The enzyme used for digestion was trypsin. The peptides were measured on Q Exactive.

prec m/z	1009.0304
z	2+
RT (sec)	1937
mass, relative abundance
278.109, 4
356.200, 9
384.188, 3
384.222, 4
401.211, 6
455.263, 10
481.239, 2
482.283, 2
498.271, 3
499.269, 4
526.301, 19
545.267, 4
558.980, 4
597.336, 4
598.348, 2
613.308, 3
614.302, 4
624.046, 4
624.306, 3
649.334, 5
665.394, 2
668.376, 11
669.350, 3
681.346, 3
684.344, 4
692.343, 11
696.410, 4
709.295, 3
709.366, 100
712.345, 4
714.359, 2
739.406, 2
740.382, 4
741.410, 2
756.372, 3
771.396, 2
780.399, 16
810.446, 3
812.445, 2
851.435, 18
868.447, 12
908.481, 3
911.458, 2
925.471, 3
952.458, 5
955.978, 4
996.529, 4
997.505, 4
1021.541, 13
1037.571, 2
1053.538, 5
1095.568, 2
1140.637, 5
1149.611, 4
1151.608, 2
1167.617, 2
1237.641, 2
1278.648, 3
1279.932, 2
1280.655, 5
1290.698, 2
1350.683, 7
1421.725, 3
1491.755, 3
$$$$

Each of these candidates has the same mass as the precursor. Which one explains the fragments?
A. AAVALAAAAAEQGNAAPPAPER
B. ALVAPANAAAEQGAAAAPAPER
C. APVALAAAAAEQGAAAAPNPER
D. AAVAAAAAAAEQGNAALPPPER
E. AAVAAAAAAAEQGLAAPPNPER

Option E. b and y ion matches: 3 for A, 1 for B, 3 for C, 15 for D and 18 for E.

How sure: 99%
Peaks accounted for:
y3-NH3: 384.19
b5: 384.22
y3: 401.21
b6: 455.26
b7: 526.30
b8: 597.34
b9: 668.38
y6-NH3: 692.34
y6: 709.37
b10: 739.41
y7: 780.40
y8: 851.44
b11: 868.45
b12: 996.53
y10: 1021.54
b13: 1053.54
y11: 1149.61
b15: 1237.64
y12: 1278.65
b16-H2O: 1290.70
y15: 1491.76